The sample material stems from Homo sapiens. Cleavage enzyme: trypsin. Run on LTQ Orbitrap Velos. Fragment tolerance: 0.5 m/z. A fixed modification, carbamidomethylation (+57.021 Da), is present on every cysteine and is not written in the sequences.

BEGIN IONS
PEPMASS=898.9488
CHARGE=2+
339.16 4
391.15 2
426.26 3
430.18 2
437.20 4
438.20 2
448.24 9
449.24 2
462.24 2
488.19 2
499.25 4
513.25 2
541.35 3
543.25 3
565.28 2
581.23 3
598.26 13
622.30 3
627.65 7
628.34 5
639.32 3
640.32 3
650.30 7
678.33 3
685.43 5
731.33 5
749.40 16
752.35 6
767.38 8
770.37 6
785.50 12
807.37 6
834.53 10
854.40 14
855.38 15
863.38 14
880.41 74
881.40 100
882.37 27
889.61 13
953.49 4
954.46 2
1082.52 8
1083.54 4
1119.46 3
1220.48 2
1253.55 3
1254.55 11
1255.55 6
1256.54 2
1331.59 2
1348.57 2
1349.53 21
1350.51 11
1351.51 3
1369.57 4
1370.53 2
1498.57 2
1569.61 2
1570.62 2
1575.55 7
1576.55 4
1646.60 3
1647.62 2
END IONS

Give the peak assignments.
448.24 [y4] | 678.33 [y6] | 953.49 [y8] | 1082.52 [y9] | 1254.55 [y11] | 627.65 [y11^2] | 1369.57 [y12] | 685.43 [y12^2] | 785.50 [y14^2] | 543.25 [b6] | 1119.46 [b11] | 1220.48 [b12] | 1349.53 [b13] | 1575.55 [b15] | 1646.60 [b16] | 430.18 [y4-18] | 1331.59 [b13-18] | 889.61 [p-18^2] | 449.24 [y4 13C] | 954.46 [y8 13C] | 1083.54 [y9 13C] | 1255.55 [y11 13C] | 1350.51 [b13 13C] | 1370.53 [y12 13C] | 1576.55 [b15 13C] | 1647.62 [b16 13C]

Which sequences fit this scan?
GAVAEDGDELR[Label:13C(6)]TEPEAK[Label:2H(4)]
Estimated probability: 99%

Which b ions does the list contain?
b6, b11, b12, b13, b15 and b16.

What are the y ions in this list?
y4, y6, y8, y9, y11, y12 and y14.

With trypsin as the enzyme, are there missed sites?
No.